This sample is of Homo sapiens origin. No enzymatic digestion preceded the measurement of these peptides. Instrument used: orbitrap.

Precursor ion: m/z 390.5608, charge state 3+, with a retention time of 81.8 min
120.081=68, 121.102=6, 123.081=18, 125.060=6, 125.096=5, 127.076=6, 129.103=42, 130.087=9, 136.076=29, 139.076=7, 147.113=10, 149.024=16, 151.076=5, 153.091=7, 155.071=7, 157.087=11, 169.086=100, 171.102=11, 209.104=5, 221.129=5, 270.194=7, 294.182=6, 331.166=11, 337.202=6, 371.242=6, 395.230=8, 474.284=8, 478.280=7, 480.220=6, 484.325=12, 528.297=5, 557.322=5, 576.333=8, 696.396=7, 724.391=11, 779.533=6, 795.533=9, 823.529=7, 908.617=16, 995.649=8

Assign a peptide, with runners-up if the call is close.
RLFGTTVTFK (very high)

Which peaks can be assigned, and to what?
immonium F at 120.081 | y1-H2O at 129.103 | y1-NH3 at 130.087 | y1 at 147.113 | b2 at 270.194 | y2 at 294.182 | y3 at 395.230 | b4 at 474.284 | b5-H2O at 557.322 | y6 at 696.396

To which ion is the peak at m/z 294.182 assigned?
m/z 294.182 is due to y2, that is, the last 2 residues (FK), charge 1+.

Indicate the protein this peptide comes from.
V-type proton ATPase subunit S1 (ATP6AP1, Q15904), residues 315 to 324.

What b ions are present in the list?
b2 and b4.